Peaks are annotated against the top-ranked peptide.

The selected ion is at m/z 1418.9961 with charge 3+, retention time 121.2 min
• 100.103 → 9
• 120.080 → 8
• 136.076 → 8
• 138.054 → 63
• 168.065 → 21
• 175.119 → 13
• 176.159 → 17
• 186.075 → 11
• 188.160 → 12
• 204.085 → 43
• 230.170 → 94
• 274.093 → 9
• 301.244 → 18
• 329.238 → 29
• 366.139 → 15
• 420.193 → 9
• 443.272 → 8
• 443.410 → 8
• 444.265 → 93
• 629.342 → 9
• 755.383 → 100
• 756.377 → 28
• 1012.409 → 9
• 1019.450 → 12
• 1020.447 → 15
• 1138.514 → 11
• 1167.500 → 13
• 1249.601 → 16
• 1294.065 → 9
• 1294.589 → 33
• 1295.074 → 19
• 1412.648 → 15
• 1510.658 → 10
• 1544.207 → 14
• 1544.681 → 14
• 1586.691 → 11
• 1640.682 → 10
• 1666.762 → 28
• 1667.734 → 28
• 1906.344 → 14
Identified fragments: 175.12 y1 +R | 755.38 y6 | 1666.76 y14 | 1249.60 y19^2 | 1544.21 y24^2 | 329.24 b1 +[TMT6plex]-V | 444.27 b2 +N[Deamidated] | 1020.45 b7 | 1167.50 b8 +F | 1294.59 b18^2 | 301.24 a1 | 1412.65 prec-H2O^3 | 120.08 immonium F | 136.08 immonium Y | 230.17 tag ion
Candidate: [TMT6plex]-VN[Deamidated]GEC[Carbamidomethyl]TEFPMVFDK[TMT6plex]TEEDGVYSLNYDGYNVFR selected as M+1
P(correct): 90%
Modifications: a TMT 6/10/11-plex tag on the N-terminus, deamidation on N2, carbamidomethylation on C5 and a TMT 6/10/11-plex tag on K14
Source protein: Major allergen Equ c 1 (Q95182)
Residues: 79-110
Organism: Equus caballus
Stretches of unproven order: G3-E7, P9-D13, K14-D18, G19-D26, G27-F31

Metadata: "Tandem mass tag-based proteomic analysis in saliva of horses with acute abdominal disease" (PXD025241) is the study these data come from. Sample source (organism): Equus caballus. Conditions of this sample: material: saliva; mixed conditions: acute abdominal disease and healthy horses with pooled internal standard. The enzyme used for digestion was trypsin. Instrument | Q Exactive Plus.